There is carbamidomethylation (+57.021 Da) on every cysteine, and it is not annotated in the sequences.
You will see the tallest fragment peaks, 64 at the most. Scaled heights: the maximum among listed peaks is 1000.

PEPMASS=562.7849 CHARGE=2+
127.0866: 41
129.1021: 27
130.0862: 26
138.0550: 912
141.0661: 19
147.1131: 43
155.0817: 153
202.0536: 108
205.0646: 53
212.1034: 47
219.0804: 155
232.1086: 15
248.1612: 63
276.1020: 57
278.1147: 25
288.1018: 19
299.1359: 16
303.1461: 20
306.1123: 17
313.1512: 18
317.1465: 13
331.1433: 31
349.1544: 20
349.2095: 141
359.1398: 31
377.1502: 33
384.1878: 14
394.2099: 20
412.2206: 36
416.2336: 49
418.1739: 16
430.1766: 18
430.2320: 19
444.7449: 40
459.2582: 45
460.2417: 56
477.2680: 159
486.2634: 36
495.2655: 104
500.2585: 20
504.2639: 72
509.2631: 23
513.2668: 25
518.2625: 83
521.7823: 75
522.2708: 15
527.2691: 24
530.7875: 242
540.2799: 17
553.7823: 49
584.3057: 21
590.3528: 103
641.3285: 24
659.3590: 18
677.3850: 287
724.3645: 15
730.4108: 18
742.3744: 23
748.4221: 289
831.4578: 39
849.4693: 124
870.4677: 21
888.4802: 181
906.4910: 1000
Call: AM[Oxidation]GTASIQTTK
Match confidence: high
Chemical formula: C45H81N13O18S
Error: +0.8 ppm
Matched intensity: 70%
Source protein: Transmembrane protein (KIW84_056748, A0A9D4WZ66)
Residues: 147-157
Organism: Pisum sativum
Observed mass: 1123.555 Da
Labelled peaks: 147.11 -> y1+; 248.16 -> y2+; 349.21 -> y3+; 477.27 -> y4+; 590.35 -> y5+; 677.39 -> y6+; 748.42 -> y7+; 849.47 -> y8+; 906.49 -> y9+; 527.27 -> y10++; 219.08 -> b2+; 276.10 -> b3+; 377.15 -> b4+; 129.10 -> y1-H2O+; 130.09 -> y1-NH3+; 459.26 -> y4-H2O+; 460.24 -> y4-NH3+; 730.41 -> y7-H2O+; 831.46 -> y8-H2O+; 416.23 -> y8-H2O++; 888.48 -> y9-H2O+; 444.74 -> y9-H2O++; 495.27 -> y10-CH4SO++; 518.26 -> y10-H2O++; 155.08 -> b2-CH4SO+; 212.10 -> b3-CH4SO+; 313.15 -> b4-CH4SO+; 359.14 -> b4-H2O+; 384.19 -> b5-CH4SO+; 430.18 -> b5-H2O+; 584.31 -> b7-CH4SO+; 349.15 -> a4+; 530.79 -> prec-CH4SO++; 553.78 -> prec-H2O++; 205.06 -> internal M[Oxidation]G; 288.10 -> internal M[Oxidation]GT-H2O; 306.11 -> internal M[Oxidation]GT; 317.15 -> internal GTAS; 430.23 -> internal SIQT

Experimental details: Sampled organism(s): Lathyrus oleraceus. Sample conditions: material: chloroplast membrane fraction; extract: sucrose gradient membrane fraction, in-gel tryptic digest. Proteolysis: trypsin. Instrument used: Orbitrap Eclipse.